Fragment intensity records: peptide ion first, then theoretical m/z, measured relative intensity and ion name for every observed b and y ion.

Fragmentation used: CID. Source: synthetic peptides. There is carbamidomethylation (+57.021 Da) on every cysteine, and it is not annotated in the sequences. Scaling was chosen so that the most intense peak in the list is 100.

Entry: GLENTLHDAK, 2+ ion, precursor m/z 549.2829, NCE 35
171.113 9 b2
218.150 33 y2
300.155 6 b3
333.177 26 y3
399.709 7 y7++
414.198 2 b4
440.712 2 b8++
464.230 47 y8++
470.236 43 y4
515.246 7 b5
520.772 10 y9++
583.320 29 y5
628.330 8 b6
684.367 19 y6
765.389 26 b7
798.410 42 y7
880.416 100 b8
927.453 36 y8
951.453 22 b9

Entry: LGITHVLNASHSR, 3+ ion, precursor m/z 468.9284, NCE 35
171.113 3 b2
175.119 3 y1
200.109 3 y3++
243.625 8 y4++
261.655 1 b5++
262.151 5 y2
279.143 3 y5++
284.197 3 b3
336.165 6 y6++
367.732 18 b7++
385.245 5 b4
392.707 14 y7++
399.210 17 y3
424.753 5 b8++
442.241 18 y8++
460.272 30 b9++
486.242 19 y4
503.788 4 b10++
510.770 28 y9++
522.303 6 b5
557.279 11 y5
561.294 65 y10++
572.317 6 b11++
615.833 2 b12++
617.836 37 y11++
621.372 13 b6
646.347 100 y12++
671.322 14 y6
734.456 6 b7
784.406 10 y7
848.499 2 b8
883.474 4 y8
919.536 2 b9

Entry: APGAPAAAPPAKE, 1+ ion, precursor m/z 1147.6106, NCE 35
394.208 22 b5
444.245 4 y4
465.246 5 b6
536.283 6 b7
541.298 100 y5
607.320 20 b8
612.335 11 y6
683.372 4 y7
704.373 8 b9
754.409 2 y8
851.462 33 y9
872.462 7 b11
922.499 9 y10
979.521 71 y11
1000.557 19 b12
1076.573 4 y12

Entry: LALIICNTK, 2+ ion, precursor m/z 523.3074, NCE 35
185.128 18 b2
248.160 3 y2
298.213 34 b3
362.203 6 y3
411.297 56 b4
431.247 46 y7++
466.765 2 y8++
635.318 100 y5
684.411 6 b6
748.402 55 y6
861.486 54 y7
899.502 2 b8
932.523 4 y8

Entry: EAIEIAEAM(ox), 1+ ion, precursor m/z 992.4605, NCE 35
314.171 3 b3
366.133 2 y3
437.170 13 y4
443.214 5 b4
550.254 12 y5
556.298 11 b5
627.335 39 b6
679.297 11 y6
756.377 42 b7
792.381 4 y7
827.415 100 b8

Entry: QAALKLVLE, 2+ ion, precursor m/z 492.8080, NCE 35
148.060 28 y1
200.103 12 b2
261.145 100 y2
271.140 12 b3
313.205 4 b6++
357.742 4 y6++
360.213 20 y3
362.739 12 b7++
384.224 12 b4
393.260 8 y7++
419.281 20 b8++
428.779 12 y8++
473.297 52 y4
512.319 4 b5
601.392 84 y5
625.403 12 b6
714.476 28 y6
724.472 28 b7
785.513 44 y7
837.556 28 b8

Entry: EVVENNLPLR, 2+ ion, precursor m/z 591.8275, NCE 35
175.119 2 y1
229.118 8 b2
288.203 2 y2
328.187 3 b3
385.256 100 y3
428.238 3 y7++
457.229 3 b4
477.772 25 y8++
498.340 18 y4
571.272 2 b5
612.383 11 y5
685.315 3 b6
726.426 23 y6
798.399 16 b7
855.468 22 y7
954.537 17 y8
1008.536 1 b9

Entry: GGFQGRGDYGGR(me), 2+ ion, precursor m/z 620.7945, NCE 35
189.135 2 y1
262.119 2 b3
303.178 3 y3
390.177 2 b4
397.699 1 y7++
426.210 2 y8++
447.199 1 b5
466.241 100 y4
490.239 3 y9++
498.220 2 b10++
526.731 3 b11++
563.773 7 y10++
581.268 5 y5
592.284 4 y11++
603.300 25 b6
638.289 13 y6
775.348 98 b8
938.411 5 b9
995.433 5 b10
1052.454 14 b11

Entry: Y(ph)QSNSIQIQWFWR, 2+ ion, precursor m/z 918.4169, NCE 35
361.198 9 y2
372.096 16 b2
459.128 7 b3
468.248 1 y6++
508.267 48 y3
573.170 10 b4
588.819 6 y8++
632.335 6 y9++
660.203 8 b5
689.357 6 y10++
694.346 62 y4
773.287 21 b6
796.902 11 y12++
822.405 100 y5
901.345 76 b7
935.489 43 y6
1014.429 29 b8
1063.547 90 y7
1142.488 31 b9
1176.631 27 y8
1263.663 34 y9
1328.567 31 b10
1377.706 10 y10
1464.738 32 y11
1475.635 16 b11
1592.797 4 y12
1661.715 16 b12